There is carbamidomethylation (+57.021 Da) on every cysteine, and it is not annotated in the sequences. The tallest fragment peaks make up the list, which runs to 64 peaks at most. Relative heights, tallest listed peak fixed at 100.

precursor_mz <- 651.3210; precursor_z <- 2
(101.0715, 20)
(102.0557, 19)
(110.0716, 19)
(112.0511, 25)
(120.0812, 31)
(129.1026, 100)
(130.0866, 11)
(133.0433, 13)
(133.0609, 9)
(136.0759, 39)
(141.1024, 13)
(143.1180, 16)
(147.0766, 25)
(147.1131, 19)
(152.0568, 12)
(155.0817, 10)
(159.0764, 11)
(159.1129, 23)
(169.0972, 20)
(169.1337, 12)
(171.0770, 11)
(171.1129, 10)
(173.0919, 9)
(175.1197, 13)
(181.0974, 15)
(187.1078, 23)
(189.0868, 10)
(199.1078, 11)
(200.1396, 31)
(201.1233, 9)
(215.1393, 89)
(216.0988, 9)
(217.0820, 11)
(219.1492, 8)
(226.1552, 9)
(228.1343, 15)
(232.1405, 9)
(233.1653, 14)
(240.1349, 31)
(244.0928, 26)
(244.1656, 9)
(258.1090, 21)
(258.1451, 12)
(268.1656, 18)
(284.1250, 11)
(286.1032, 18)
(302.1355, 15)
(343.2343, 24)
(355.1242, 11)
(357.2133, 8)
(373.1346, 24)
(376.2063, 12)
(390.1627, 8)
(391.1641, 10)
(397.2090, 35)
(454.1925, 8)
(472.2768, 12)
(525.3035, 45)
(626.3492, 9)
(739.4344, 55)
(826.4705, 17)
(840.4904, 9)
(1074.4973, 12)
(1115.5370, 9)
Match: VSDCTPAVEKPV (prob. 99%)
Modifications: only the fixed ones | Chemical formula: C55H92N14O20S | Calculated mass: 1300.6333 Da | Precursor mass error: -4.5 ppm | Protein match: Golgi reassembly-stacking protein 2 (Gorasp2, Q99JX3) | Position in protein: 431-442 | Species: Mus musculus | Peptide ends: one end was not made by the enzyme
Ions assigned:
102.0557	immonium E
133.0433	immonium C(cam)
159.1129	a2
169.0972	b2-H2O
187.1078	b2
215.1393	y2
268.1656	int PAV
284.1250	b3-H2O
302.1355	b3
343.2343	y3
357.2133	int VEK
397.2090	int PAVE
472.2768	y4
525.3035	int PAVEK
739.4344	y7
840.4904	y8
1115.5370	y10

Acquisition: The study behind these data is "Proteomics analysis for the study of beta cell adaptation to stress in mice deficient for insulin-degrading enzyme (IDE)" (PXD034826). Species of origin: Mus musculus. The sample: strain: NOD; material: pancreatic islets. The enzyme used for digestion was trypsin. Recorded on timsTOF. Where isotope peaks gave a fragment's charge, it was converted to its singly charged m/z.